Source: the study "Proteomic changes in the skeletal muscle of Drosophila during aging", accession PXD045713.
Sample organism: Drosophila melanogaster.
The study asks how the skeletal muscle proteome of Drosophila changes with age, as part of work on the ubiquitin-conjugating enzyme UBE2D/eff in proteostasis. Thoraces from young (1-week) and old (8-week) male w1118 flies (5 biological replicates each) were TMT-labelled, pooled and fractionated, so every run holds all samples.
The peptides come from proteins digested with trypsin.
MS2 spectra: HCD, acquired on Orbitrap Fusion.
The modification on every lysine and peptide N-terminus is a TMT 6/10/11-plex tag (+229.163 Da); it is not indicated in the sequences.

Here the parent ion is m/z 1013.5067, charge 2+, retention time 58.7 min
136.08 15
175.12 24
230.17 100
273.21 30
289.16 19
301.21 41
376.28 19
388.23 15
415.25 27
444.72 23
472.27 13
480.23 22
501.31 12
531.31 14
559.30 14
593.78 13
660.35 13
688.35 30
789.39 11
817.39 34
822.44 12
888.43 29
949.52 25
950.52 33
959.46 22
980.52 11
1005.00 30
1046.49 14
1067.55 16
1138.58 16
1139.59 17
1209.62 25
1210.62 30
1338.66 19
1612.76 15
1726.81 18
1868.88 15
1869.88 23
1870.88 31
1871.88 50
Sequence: ANGSEEAASSAASYLVGGR
Confidence in the match: 0.99
Calculated mass: 2024.9966 Da | Mass error: +1.1 ppm | Share of listed intensity explained: 70% | Backbone bonds with an ion: 14 of 18 | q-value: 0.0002 | Source protein: RH60839p (rumpel, Q8MSS3) | Location: 48-66 | Taxon: Drosophila melanogaster | Stretches of unproven order: S10-A11, A12-Y14
Peak annotations: 136.08 is imm. Y; 175.12 is y1+; 230.17 is intact tag; 273.21 is a1+; 289.16 is y3+; 301.21 is b1+; 388.23 is y4+; 415.25 is b2+; 472.27 is b3+; 501.31 is y5+; 531.31 is a4+; 559.30 is b4+; 660.35 is a5+; 688.35 is b5+; 789.39 is a6+; 817.39 is b6+; 822.44 is y8+; 888.43 is b7+; 959.46 is b8+; 980.52 is y10+; 1005.00 is parent-NH3++; 1046.49 is b9+; 1067.55 is y11+; 1138.58 is y12+; 1139.59 is y12+ M+1; 1209.62 is y13+; 1210.62 is y13+ M+1; 1338.66 is y14+